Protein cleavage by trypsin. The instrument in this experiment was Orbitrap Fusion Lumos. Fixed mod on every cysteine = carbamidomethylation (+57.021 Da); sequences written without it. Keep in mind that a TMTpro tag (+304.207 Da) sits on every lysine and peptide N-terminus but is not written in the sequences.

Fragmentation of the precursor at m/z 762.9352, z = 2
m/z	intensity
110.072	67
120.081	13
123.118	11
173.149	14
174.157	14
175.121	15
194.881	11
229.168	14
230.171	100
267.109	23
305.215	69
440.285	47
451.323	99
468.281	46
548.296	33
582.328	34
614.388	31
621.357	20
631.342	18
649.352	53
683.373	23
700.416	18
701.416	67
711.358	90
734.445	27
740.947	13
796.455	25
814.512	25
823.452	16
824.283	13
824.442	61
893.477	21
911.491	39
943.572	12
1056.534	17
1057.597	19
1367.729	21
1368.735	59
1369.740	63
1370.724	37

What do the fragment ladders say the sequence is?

The precursor at m/z 762.9352, charge 2+, has a neutral mass of 1523.856 Da.

With water plus a proton (19.018) as the starting point, the y ladder from the C-terminus reads:
y1 451.323: +432.305 = K(+304.21)
y2 614.388: +163.065 = Y
y3 701.416: +87.028 = S
y4 814.512: +113.096 = L/I
y6 1057.597: +243.085 = perhaps D + Q, or E + N, or G + W (order unknown)
Final y -> MH+: 467.27 = Y with the terminal +304.21

From a start of one proton (1.007), the b ions read from the N-terminal end:
b1 468.281: +467.274 = Y with the terminal +304.21
b2 582.328: +114.047 = N
b3 711.358: +129.030 = E
b4 824.442: +113.084 = L/I
b5 911.491: +87.049 = S
The last b ion falls 595.36 short of MH+ minus water, which corresponds to perhaps K(+304.21) + Y (order unknown)

Match = YNELSYK, mass (calc.) = 1523.848 Da. Note that the steps do not separate L from I.

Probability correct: 99%
Fragment matches: 451.323 -> y1 | 711.358 -> b3 | 305.215 -> cleaved tag | 701.416 -> y3 | 824.442 -> b4 | 440.285 -> a1 | 468.281 -> b1 | 911.491 -> b5 | 582.328 -> b2 | 614.388 -> y2 | 814.512 -> y4 | 796.455 -> a4 | 683.373 -> a3 | 893.477 -> b5-H2O | 1057.597 -> y6 | 1056.534 -> b6-H2O